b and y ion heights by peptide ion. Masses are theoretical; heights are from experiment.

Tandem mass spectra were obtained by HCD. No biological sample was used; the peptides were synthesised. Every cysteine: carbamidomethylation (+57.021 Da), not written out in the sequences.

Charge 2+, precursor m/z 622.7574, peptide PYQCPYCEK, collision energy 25
147.113 = 12 y1
261.123 = 65 b2
276.155 = 8 y2
348.655 = 4 y5²⁺
389.182 = 52 b3
436.186 = 19 y3
492.699 = 18 y7²⁺
549.213 = 32 b4
574.231 = 22 y8²⁺
599.249 = 7 y4
646.265 = 1 b5
696.302 = 94 y5
809.329 = 7 b6
856.333 = 94 y6
969.359 = 5 b7
984.391 = 100 y7
1098.402 = 8 b8
1147.455 = 51 y8

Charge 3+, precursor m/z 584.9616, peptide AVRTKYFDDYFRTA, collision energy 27
171.113 = 8 b2
191.103 = 7 y2
278.682 = 4 b5²⁺
327.214 = 7 b3
329.171 = 4 y5²⁺
347.204 = 17 y3
360.214 = 38 b6²⁺
386.685 = 3 y6²⁺
428.262 = 3 b4
433.748 = 59 b7²⁺
491.261 = 100 b8²⁺
494.272 = 68 y4
517.733 = 11 y8²⁺
548.775 = 82 b9²⁺
556.357 = 49 b5
599.264 = 5 y9²⁺
630.306 = 13 b10²⁺
657.336 = 74 y5
663.312 = 3 y10²⁺
713.836 = 3 y11²⁺
719.420 = 23 b6
772.362 = 84 y6
781.891 = 3 b12²⁺
791.886 = 8 y12²⁺
866.488 = 6 b7
887.389 = 80 y7
981.515 = 6 b8
1034.458 = 30 y8
1197.521 = 2 y9

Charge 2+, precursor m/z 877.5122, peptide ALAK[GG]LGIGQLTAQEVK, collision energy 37
147.113 = 30 y1
185.128 = 74 b2
246.181 = 35 y2
256.166 = 18 b3
375.224 = 22 y3
498.303 = 29 b4
503.282 = 40 y4
574.320 = 61 y5
611.388 = 16 b5
668.409 = 11 b6
675.367 = 62 y6
781.493 = 6 b7
788.451 = 34 y7
916.510 = 9 y8
973.531 = 85 y9
1086.615 = 17 y10
1143.637 = 100 y11
1256.721 = 48 y12
1498.859 = 3 y13

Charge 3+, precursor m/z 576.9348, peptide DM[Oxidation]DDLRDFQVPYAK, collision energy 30
147.113 = 32 y1
218.150 = 31 y2
239.637 = 10 y4²⁺
263.070 = 26 b2
378.097 = 7 b3
381.213 = 9 y3
439.171 = 3 b7²⁺
478.266 = 99 y4
493.124 = 4 b4
562.298 = 11 y9²⁺
577.334 = 57 y5
618.840 = 66 y10²⁺
674.796 = 2 b11²⁺
676.354 = 32 y11²⁺
705.393 = 7 y6
733.867 = 100 y12²⁺
852.461 = 4 y7
877.336 = 5 b7
967.488 = 3 y8
1024.404 = 5 b8
1152.463 = 8 b9
1251.531 = 3 b10

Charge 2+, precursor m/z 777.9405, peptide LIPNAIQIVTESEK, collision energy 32
147.113 = 4 y1
227.175 = 7 b2
276.155 = 2 y2
363.187 = 9 y3
492.230 = 5 y4
509.308 = 2 b5
593.278 = 19 y5
664.856 = 100 y12²⁺
692.346 = 24 y6
721.398 = 2 y13²⁺
805.430 = 24 y7
933.489 = 49 y8
1046.573 = 24 y9
1117.610 = 26 y10
1231.653 = 17 y11
1328.706 = 33 y12

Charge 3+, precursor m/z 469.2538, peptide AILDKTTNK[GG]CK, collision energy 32
147.113 = 16 y1
185.128 = 24 b2
307.143 = 14 y2
497.261 = 39 y7²⁺
549.281 = 11 y3
554.774 = 42 y8²⁺
611.316 = 100 y9²⁺
663.324 = 12 y4
667.858 = 5 y10²⁺
764.372 = 33 y5
865.420 = 58 y6
993.515 = 10 y7
1108.542 = 7 y8

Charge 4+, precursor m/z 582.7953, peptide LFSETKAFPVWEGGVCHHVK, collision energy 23
147.113 = 1 y1
261.160 = 18 b2
447.224 = 4 y8²⁺
468.900 = 8 y12³⁺
511.271 = 2 b9²⁺
511.745 = 4 y9²⁺
578.282 = 14 b5
604.785 = 15 y10²⁺
617.982 = 6 y16³⁺
654.319 = 4 y11²⁺
660.996 = 4 y17³⁺
680.330 = 2 y5
690.007 = 100 y18³⁺
702.846 = 19 y12²⁺
739.030 = 26 y19³⁺
775.388 = 1 b14²⁺
776.380 = 2 y13²⁺
777.414 = 4 b7
811.898 = 4 y14²⁺
893.441 = 5 y8
924.483 = 4 b8
926.470 = 1 y16²⁺
1022.484 = 1 y9

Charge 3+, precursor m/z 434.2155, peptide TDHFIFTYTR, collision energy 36
175.119 = 49 y1
217.082 = 2 b2
220.119 = 2 y3²⁺
276.167 = 54 y2
354.141 = 100 b3
439.230 = 74 y3
501.209 = 58 b4
513.240 = 2 b8²⁺
540.278 = 79 y4
614.293 = 15 b5
687.346 = 17 y5
761.362 = 2 b6
800.430 = 2 y6
947.499 = 3 y7

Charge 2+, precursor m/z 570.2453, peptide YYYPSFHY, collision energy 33
182.081 = 43 y1
319.140 = 65 y2
325.650 = 14 y5²⁺
327.134 = 44 b2
466.208 = 12 y3
553.241 = 15 y4
650.293 = 100 y5
813.357 = 58 y6
976.420 = 11 y7

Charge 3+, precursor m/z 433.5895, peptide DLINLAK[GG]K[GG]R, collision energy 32
175.119 = 14 y1
229.118 = 32 b2
330.201 = 7 y3²⁺
342.202 = 4 b3
365.720 = 16 y4²⁺
417.257 = 26 y2
422.262 = 36 y5²⁺
456.245 = 4 b4
479.283 = 20 y6²⁺
535.825 = 9 y7²⁺
659.395 = 51 y3
730.432 = 100 y4
843.516 = 47 y5
957.559 = 19 y6

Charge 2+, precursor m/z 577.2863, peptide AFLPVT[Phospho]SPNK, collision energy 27
147.113 = 3 y1
219.113 = 75 b2
332.197 = 16 b3
358.208 = 4 y3
411.691 = 66 y7²⁺
445.241 = 6 y4
468.234 = 42 y8²⁺
626.255 = 2 y5
822.376 = 100 y7
935.460 = 13 y8